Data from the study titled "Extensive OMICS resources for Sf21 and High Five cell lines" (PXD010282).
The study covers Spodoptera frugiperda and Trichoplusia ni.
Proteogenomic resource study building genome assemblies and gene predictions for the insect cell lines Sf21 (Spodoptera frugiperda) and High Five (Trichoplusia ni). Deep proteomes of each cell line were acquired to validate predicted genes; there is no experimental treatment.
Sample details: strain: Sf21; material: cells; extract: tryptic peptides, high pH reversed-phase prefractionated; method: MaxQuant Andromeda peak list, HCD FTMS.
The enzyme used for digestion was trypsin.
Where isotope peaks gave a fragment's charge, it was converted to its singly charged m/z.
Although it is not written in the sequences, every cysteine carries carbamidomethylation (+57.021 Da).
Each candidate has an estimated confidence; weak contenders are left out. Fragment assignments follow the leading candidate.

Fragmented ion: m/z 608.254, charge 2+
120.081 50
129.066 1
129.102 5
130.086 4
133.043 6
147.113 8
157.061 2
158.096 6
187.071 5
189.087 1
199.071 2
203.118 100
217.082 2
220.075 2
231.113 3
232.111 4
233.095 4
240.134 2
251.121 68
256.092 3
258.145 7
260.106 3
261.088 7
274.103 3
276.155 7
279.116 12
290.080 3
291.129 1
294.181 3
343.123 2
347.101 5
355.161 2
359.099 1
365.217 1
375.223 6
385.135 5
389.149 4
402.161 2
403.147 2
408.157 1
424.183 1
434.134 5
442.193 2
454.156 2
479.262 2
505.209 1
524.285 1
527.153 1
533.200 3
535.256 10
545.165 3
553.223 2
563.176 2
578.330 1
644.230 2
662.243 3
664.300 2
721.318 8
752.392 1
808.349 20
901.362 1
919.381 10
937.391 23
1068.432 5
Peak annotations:
imm(F)	120.081
y1-H2O	129.102
y1-NH3	130.086
imm(C(cam))	133.043
y1	147.113
internal GE	187.071
internal ES-CO	189.087
internal ES-H2O	199.071
internal ES	217.082
internal CV-CO	232.111
internal ME-CO	233.095
a2	251.121
internal ESG-H2O	256.092
y2-H2O	258.145
internal CV	260.106
internal ME	261.088
internal ESG	274.103
y2	276.155
b2	279.116
internal EC	290.080
internal GEC	347.101
y3	375.223
internal ECV	389.149
internal ESGE	403.147
b3	408.157
internal SGEC	434.134
y4	535.256
y5	664.300
y6	721.318
y7	808.349
y8-H2O	919.381
y8	937.391
y9	1068.432
Proposed sequence: FMESGECVEK (prob. 99%)
Elemental formula: C50H78N12O19S2
Intensity explained: 65%
Cleavages seen: 9 of 9
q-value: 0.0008